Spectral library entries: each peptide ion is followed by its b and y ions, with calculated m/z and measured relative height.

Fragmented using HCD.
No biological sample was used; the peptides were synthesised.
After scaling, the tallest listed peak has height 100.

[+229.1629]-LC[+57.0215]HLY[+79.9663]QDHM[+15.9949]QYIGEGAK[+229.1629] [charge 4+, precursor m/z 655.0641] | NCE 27
224.16	3	y2++
252.67	3	y3++
317.19	2	y4++
320.68	3	b3++
345.70	3	y5++
376.28	25	y1
377.22	3	b4++
402.24	4	y6++
447.31	14	y2
498.73	2	b5++
504.33	53	y3
508.55	5	b9+++
551.24	43	b10+++
605.59	100	b11+++
620.28	4	b7++
622.28	3	y13+++
633.38	15	y4
640.34	4	b3
643.29	36	b12+++
662.29	20	b13+++
688.80	6	b8++
690.40	85	y5
705.31	24	b14+++
724.31	13	b15+++
747.99	2	b16+++
762.32	5	b9++
803.48	14	y6
826.35	10	b10++
907.88	22	b11++
932.91	4	y13++
964.43	12	b12++
966.55	3	y7
992.94	6	b13++
1057.46	4	b14++
1057.98	4	y15++
1085.97	1	b15++

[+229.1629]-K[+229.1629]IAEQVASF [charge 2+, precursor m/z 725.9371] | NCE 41
166.09	11	y1
253.12	8	y2
450.80	67	b4++
514.83	100	b5++
564.36	18	b6++
587.43	16	b1
599.88	6	b7++
700.51	6	b2
771.55	7	b3
900.59	17	b4
1028.65	11	b5
1127.72	1	b6

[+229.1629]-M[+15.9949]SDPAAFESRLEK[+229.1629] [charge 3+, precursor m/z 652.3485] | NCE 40
376.28	23	y1
377.21	2	b1
387.76	4	y4++
431.27	32	y5++
495.79	1	y6++
505.32	18	y2
569.33	2	y7++
579.26	10	b3
604.85	3	y8++
618.40	21	y3
640.36	4	y9++
688.89	100	y10++
746.40	9	y11++
789.92	6	y12++
818.39	5	b6
861.54	2	y5
990.58	2	y6
1137.65	2	y7
1208.68	2	y8
1279.72	2	y9
1376.77	3	y10
1578.83	3	y12
1579.76	3	b12

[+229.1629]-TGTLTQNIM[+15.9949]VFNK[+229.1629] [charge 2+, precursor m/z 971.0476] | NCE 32
331.22	47	b1
376.28	100	y1
388.24	16	b2
489.29	53	b3
490.32	63	y2
602.37	63	b4
637.39	89	y3
703.42	53	b5
736.46	42	y4
831.48	47	b6
883.49	21	y5
945.52	79	b7
996.57	11	y6
1058.60	68	b8
1110.62	11	y7
1205.64	16	b9
1238.68	11	y8
1304.71	11	b10
1339.72	11	y9
1451.78	11	b11
1565.82	11	b12